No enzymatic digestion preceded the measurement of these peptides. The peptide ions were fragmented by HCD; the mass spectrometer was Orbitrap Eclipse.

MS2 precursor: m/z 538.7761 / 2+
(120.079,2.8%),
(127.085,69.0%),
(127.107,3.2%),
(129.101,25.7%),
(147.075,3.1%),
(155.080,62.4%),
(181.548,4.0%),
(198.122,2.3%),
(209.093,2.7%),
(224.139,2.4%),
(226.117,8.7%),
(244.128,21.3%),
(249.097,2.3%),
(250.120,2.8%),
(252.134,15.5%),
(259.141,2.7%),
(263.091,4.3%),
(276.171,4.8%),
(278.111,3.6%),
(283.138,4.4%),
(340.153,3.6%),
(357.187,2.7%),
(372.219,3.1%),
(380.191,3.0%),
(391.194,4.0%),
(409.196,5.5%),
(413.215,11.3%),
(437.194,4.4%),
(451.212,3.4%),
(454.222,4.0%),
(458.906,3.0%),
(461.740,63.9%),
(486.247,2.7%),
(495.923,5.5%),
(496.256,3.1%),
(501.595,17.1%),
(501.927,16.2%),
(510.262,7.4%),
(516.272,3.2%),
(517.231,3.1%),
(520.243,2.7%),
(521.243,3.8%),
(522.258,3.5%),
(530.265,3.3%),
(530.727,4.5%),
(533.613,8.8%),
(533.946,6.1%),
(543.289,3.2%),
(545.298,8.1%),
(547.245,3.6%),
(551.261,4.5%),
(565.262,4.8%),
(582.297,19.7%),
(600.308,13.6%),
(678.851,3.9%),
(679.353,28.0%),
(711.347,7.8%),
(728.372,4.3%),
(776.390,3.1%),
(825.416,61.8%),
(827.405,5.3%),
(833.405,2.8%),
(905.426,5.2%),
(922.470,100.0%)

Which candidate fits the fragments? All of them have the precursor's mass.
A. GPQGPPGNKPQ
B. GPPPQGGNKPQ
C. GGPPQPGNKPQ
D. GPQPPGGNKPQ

Choose B, GPPPQGGNKPQ. b and y ion matches: 9 for A, 13 for B, 5 for C and 11 for D.

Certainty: 0.99
Assigned peaks:
922.47 y9
127.09 a2
461.74 y9^2
155.08 b2
825.42 y8
244.13 y2
582.30 internal-PQGGNK
252.13 b3
600.31 y6
413.22 y8^2
226.12 y2-H2O
711.35 y7-NH3
510.26 y10^2
283.14 internal-PQG
728.37 y7
530.27 parent-NH3^2
543.29 y5
517.23 b6-NH3
147.08 y1
372.22 y3
380.19 internal-PPQG
357.19 internal-GGNK
224.14 a3